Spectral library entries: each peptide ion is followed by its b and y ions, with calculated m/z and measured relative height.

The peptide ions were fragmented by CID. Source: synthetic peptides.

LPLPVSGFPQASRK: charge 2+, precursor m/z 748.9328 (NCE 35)
  211.144 (1) b2
  303.214 (1) y2
  324.228 (6) b3
  390.246 (2) y3
  417.235 (1) y7^2
  421.281 (1) b4
  461.283 (3) y4
  489.262 (7) y9^2
  520.349 (4) b5
  538.796 (1) y10^2
  587.322 (100) y11^2
  589.342 (5) y5
  607.381 (2) b6
  643.864 (27) y12^2
  664.403 (2) b7
  675.880 (5) b13^2
  686.394 (29) y6
  692.391 (22) y13^2
  811.471 (5) b8
  833.463 (6) y7
  890.484 (14) y8
  908.524 (1) b9
  977.516 (22) y9
  1036.583 (1) b10
  1076.585 (6) y10
  1107.620 (1) b11
  1173.637 (45) y11
  1194.652 (1) b12
  1286.722 (8) y12
  1350.753 (1) b13
  1383.774 (1) y13

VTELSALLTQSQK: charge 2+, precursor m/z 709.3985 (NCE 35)
  201.123 (1) b2
  275.171 (3) y2
  330.166 (5) b3
  362.203 (36) y3
  409.243 (1) y7^2
  443.250 (10) b4
  488.277 (1) y9^2
  490.262 (42) y4
  530.282 (6) b5
  544.819 (1) y10^2
  591.310 (100) y5
  601.319 (21) b6
  609.340 (9) y11^2
  659.864 (4) y12^2
  704.394 (17) y6
  714.403 (8) b7
  817.478 (44) y7
  827.487 (61) b8
  888.515 (30) y8
  928.535 (21) b9
  975.547 (39) y9
  1056.594 (27) b10
  1088.631 (13) y10
  1143.626 (9) b11
  1217.674 (6) y11
  1271.684 (11) b12
  1318.721 (1) y12

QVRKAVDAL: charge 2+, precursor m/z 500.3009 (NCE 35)
  203.139 (13) y2
  228.134 (4) b2
  292.187 (1) b5^2
  318.166 (12) y3
  341.722 (13) b6^2
  384.235 (8) b3
  386.737 (3) y7^2
  399.235 (85) b7^2
  417.234 (28) y4
  434.754 (100) b8^2
  436.272 (7) y8^2
  488.271 (2) y5
  512.330 (10) b4
  583.367 (16) b5
  616.366 (5) y6
  682.436 (47) b6
  772.468 (7) y7
  797.463 (19) b7
  868.500 (7) b8
  871.536 (67) y8